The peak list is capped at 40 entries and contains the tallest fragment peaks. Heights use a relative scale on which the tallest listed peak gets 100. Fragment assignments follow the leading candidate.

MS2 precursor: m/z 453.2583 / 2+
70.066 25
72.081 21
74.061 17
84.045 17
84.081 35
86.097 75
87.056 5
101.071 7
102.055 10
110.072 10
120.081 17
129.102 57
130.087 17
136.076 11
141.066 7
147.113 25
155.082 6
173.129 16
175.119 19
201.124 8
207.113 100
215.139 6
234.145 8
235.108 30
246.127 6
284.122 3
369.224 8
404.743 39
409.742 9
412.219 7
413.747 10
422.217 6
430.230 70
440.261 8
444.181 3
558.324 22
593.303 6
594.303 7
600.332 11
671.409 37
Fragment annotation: y1 147.113, y4 430.230, y5 558.324, y6 671.409, y7^2 409.742, b2 235.108, y1-18 129.102, y1-17 130.087, y4-18 412.219, a2 207.113, int PG 155.082, int PGE 284.122, Imm-P 70.066, Imm-E-18 84.045, Imm-K-17 84.081, Imm-L/I 86.097, Imm-E 102.055, Imm-F 120.081
Peptide call: SFLKPGEK
Confidence: 90%
Modified residues: none
Monoisotopic mass: 904.5018 Da
Precursor mass error: +0.3 ppm
Explained intensity: 70%
Backbone bonds with an ion: 5 of 7
Measured neutral mass: 904.502 Da
Stretches of unproven order: P5-E7

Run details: This one is from Homo sapiens. Sample conditions: material: lung tissue; clinical group: adjacent non-malignant lung tissue; method: nanoLC-MS/MS, Q Exactive Plus, data-dependent, label-free. Peptides were generated by digestion with trypsin. Note that fragmentation was by HCD.